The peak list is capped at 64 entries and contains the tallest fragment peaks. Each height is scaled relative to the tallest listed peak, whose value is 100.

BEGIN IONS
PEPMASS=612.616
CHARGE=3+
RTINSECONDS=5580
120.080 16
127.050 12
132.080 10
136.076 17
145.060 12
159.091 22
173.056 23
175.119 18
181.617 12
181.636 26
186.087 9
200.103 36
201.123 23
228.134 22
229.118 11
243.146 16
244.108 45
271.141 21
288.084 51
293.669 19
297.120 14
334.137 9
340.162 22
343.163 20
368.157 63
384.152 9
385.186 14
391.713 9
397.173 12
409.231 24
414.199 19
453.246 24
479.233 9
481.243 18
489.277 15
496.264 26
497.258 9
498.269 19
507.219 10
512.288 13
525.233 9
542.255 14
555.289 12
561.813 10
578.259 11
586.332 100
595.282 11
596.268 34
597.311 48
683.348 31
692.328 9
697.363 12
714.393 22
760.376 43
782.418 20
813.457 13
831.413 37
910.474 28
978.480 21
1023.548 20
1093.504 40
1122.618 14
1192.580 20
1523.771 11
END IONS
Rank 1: GDDLGWVDFAYTSPHR (99%)
Modified residues: none
Chemical formula: C83H114N22O26
Calculated monoisotopic mass: 1834.8275 Da
Matched intensity: 32%
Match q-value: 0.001
Identified fragments:
175.119,y1
409.231,y3
496.264,y4
597.311,y5
760.376,y6
831.413,y7
978.480,y8
1093.504,y9
1192.580,y10
173.056,b2
288.084,b3
479.233,y4-17
145.060,a2
334.137,int DFA
120.080,immonium F
136.076,immonium Y
159.091,immonium W

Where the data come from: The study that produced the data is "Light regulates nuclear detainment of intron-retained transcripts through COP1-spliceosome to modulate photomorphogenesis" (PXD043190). organism=Arabidopsis thaliana. Experimental condition: genotype: DCS2 overexpression (YFP tag); treatment: immunoprecipitation bait DCS2 (YFP tag). Cleavage enzyme: trypsin. The instrument in this experiment was Orbitrap Fusion; ions were fragmented by HCD.